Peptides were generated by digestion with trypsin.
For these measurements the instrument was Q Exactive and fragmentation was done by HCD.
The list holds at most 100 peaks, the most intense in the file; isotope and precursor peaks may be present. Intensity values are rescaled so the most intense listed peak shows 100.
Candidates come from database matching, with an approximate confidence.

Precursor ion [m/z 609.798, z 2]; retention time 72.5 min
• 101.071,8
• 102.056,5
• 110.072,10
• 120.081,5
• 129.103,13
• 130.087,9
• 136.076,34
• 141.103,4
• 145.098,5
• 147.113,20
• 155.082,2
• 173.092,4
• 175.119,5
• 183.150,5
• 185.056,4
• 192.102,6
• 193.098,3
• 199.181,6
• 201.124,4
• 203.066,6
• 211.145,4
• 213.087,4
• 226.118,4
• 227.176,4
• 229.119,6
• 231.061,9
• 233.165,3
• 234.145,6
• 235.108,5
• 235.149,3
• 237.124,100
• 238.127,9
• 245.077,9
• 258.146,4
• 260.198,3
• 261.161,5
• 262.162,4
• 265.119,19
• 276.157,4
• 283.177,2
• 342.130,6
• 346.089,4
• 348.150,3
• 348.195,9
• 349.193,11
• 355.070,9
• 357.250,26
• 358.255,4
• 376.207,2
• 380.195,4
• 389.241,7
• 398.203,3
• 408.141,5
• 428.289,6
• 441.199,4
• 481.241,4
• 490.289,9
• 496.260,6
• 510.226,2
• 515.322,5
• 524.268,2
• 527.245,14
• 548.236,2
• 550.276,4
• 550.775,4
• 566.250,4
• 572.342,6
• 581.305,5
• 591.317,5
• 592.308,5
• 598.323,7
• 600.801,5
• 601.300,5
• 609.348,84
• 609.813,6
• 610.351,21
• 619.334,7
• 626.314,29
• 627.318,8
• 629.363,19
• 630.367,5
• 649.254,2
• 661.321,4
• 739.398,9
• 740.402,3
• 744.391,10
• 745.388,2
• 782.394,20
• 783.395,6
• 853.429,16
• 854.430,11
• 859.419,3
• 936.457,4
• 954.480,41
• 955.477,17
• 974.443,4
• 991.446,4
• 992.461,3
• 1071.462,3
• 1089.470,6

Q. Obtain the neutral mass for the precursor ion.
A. Neutral mass: 1217.581 Da; formula: (m/z − 1.00728) × 2.

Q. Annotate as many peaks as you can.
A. 147.113 (y1 +K); 276.157 (y2 +E); 389.241 (y3 +L); 490.289 (y4 +T); 619.334 (y5 +E); 782.394 (y6 +Y); 853.429 (y7 +A); 954.480 (y8 +T); 265.119 (b2 +TY); 129.103 (y1-H2O); 130.087 (y1-NH3); 258.146 (y2-H2O); 550.276 (y9-H2O++); 237.124 (a2); 145.098 (internal TA-CO); 155.082 (internal TA-H2O); 173.092 (internal TA); 235.108 (internal AY); 102.056 (immonium E); 136.076 (immonium Y); 238.127 (a2 isotope); 550.775 (y9-H2O++ isotope); 783.395 (y6 isotope); 854.430 (y7 isotope); 955.477 (y8 isotope)

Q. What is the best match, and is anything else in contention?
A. TYTAYETLEK
Certainty: 0.99

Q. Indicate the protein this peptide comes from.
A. Tyrosine--tRNA ligase, cytoplasmic (YARS1, Q5ZJ08, Gallus gallus), residues 288 to 297; it is shared, with other genes numbering 1.

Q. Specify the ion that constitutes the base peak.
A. The peak at m/z 237.124 comes from a2, that is, the first 2 residues (TY), charge 1+, minus CO.